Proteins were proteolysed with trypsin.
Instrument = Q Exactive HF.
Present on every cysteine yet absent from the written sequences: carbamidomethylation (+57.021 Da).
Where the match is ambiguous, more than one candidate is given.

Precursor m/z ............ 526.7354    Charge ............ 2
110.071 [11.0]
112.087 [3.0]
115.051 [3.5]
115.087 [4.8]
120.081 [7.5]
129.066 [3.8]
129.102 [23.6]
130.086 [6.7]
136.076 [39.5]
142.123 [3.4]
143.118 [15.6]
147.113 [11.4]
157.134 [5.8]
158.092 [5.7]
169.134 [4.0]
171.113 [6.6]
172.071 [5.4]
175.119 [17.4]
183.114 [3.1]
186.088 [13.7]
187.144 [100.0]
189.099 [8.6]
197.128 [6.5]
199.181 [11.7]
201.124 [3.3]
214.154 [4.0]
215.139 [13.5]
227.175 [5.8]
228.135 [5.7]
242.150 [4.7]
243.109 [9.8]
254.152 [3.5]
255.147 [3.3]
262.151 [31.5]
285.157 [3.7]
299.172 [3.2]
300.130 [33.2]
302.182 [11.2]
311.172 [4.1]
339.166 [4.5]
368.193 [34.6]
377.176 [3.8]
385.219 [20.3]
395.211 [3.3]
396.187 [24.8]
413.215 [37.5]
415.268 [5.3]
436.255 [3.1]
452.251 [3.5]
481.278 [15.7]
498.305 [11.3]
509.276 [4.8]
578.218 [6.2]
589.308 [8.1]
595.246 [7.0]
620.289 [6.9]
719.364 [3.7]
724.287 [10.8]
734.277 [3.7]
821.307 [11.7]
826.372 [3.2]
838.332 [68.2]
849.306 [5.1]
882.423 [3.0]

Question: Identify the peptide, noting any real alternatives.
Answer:
1. TLNEW(diox)DSR (prob. 0.90)

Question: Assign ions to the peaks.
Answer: [(187.144, "a_2"), (838.332, "y_6"), (262.151, "y_2"), (175.119, "y_1"), (215.139, "b_2"), (821.307, "y_6-NH3"), (724.287, "y_5"), (595.246, "y_4"), (197.128, "b_2-H2O"), (578.218, "y_4-NH3"), (158.092, "y_1-NH3"), (311.172, "b_3-H2O"), (377.176, "y_3"), (112.087, "R-NH3 immonium")]

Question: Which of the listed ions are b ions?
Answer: b2.

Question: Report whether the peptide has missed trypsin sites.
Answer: No, none.

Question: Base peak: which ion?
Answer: What appears at m/z 187.144 is a_2, namely the first 2 residues (TL), charge 1+, minus CO.